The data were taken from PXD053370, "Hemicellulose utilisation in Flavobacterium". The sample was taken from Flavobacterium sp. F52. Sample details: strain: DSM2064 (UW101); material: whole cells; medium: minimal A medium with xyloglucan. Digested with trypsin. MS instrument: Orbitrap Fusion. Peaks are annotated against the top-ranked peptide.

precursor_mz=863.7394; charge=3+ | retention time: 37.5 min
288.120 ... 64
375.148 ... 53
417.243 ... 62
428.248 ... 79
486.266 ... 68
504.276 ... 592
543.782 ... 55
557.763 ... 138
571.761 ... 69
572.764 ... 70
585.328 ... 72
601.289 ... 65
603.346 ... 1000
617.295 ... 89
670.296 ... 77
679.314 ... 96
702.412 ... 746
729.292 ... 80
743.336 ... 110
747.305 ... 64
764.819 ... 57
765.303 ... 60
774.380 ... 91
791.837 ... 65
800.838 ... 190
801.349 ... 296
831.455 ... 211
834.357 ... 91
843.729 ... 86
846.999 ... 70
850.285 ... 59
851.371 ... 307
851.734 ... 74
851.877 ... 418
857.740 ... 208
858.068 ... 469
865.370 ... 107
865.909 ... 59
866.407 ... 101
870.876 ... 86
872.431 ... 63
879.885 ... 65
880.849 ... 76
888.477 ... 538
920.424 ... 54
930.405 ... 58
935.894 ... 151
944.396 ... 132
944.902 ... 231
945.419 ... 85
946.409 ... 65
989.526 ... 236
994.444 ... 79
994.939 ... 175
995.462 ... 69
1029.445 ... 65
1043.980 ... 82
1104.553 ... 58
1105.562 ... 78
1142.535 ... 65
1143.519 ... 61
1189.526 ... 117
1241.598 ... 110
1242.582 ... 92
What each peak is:
- 417.24: y3 +IER
- 504.28: y4 +S
- 603.35: y5 +V
- 702.41: y6 +V
- 831.46: y7 +E
- 888.48: y8 +G
- 989.53: y9 +T
- 1104.55: y10 +D
- 617.30: y11²⁺ +E
- 428.25: b4
- 995.46: b8
- 1142.54: b9 +F
- 571.76: b9²⁺
- 1241.60: b10 +V
- 743.34: b12²⁺ +DE
- 800.84: b13²⁺ +D
- 851.37: b14²⁺ +T
- 879.89: b15²⁺ +G
- 944.40: b16²⁺ +E
- 1143.52: b20²⁺
- 486.27: y4-H2O
- 585.33: y5-H2O
- 543.78: y10-H2O²⁺
- 670.30: b11-NH3²⁺
- 791.84: b13-H2O²⁺
- 870.88: b15-H2O²⁺
- 935.89: b16-NH3²⁺
- 857.74: prec-H2O³⁺
- 858.07: prec-NH3³⁺
- 288.12: internal-TGE
- 851.88: b14²⁺ 13C
- 944.90: b16²⁺ 13C
- 1105.56: y10 13C
Leading candidate: VLNTWHEDFVDEDTGEVVSIER
Confidence in the match: 99%
Mods: none | Molecular formula: C113H169N29O41 | Bonds covered: 14 of 21 | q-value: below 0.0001 | Stretches of unproven order: V1-T4, W5-D8, E21-R22